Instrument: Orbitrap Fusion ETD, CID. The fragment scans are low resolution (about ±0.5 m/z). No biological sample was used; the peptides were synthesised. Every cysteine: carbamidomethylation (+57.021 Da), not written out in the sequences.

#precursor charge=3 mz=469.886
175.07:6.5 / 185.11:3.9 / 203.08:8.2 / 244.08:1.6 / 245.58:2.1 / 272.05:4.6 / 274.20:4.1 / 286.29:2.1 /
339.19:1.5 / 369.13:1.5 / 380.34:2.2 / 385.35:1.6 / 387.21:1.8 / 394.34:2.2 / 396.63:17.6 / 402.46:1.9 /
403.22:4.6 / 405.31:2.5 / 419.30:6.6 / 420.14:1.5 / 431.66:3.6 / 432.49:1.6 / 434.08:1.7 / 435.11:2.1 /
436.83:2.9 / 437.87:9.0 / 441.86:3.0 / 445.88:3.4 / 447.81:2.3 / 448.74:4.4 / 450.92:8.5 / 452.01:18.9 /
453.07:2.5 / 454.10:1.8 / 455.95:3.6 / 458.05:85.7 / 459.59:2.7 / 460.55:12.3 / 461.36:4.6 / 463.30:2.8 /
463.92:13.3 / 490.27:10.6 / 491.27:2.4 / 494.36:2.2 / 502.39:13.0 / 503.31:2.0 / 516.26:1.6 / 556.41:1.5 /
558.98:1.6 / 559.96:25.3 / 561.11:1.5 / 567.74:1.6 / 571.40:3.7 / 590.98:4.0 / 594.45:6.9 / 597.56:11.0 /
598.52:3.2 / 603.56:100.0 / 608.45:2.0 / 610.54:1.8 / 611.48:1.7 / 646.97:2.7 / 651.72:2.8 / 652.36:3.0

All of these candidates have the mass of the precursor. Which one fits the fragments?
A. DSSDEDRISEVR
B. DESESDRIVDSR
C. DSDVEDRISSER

Answer: A (DSSDEDRISEVR).

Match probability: 99%
Ion assignments:
185.11 b2-H2O
203.08 b2
272.05 b3-H2O
274.20 y2
380.34 y6^2
437.87 y7^2
450.92 b8-H2O^2
463.92 p-H2O^3
490.27 y4
491.27 y4 iso1
502.39 y8^2
559.96 y9^2
603.56 y10^2
646.97 y11^2